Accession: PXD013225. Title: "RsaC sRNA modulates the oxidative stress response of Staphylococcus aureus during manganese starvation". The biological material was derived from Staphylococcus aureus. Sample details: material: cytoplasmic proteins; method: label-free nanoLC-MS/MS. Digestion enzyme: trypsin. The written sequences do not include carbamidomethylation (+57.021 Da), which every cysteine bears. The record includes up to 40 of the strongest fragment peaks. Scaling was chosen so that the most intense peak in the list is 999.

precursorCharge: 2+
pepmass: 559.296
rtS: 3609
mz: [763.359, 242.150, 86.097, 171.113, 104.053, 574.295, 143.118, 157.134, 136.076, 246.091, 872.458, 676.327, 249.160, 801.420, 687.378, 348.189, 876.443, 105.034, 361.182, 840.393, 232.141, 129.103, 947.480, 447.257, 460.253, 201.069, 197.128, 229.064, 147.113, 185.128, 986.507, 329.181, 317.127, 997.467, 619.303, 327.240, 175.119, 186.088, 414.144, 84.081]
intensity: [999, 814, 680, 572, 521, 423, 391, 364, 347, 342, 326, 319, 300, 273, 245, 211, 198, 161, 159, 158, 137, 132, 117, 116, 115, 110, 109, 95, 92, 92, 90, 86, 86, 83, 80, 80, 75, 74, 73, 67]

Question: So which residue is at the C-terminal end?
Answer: Residue: lysine (K).

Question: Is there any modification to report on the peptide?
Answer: No, nothing to report.

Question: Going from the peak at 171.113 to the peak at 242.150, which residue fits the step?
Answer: The gap comes to 71.037. The residue that fits is alanine (A), residue mass 71.037.

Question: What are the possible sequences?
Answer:
1. GLAISGGDVGGSK: almost certain

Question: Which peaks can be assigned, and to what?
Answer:
- y1, 147.113
- y4, 348.189
- y5, 447.257
- y7, 619.303
- y8, 676.327
- y9, 763.359
- y10, 876.443
- y11, 947.480
- b2, 171.113
- b3, 242.150
- y1-H2O, 129.103
- a2, 143.118
- internal-LA-CO, 157.134
- internal-LA, 185.128
- internal-AISG, 329.181
- imm. K-NH3, 84.081
- imm. L/I, 86.097
Likely interfering peptide: MNANINVEGR (2+), giving y1 175.119, y2 232.141, b2 246.091, b3 317.127, y3 361.182, y4 460.253, y5 574.295, y6 687.378, y7 801.420, y8 872.458, y9 986.507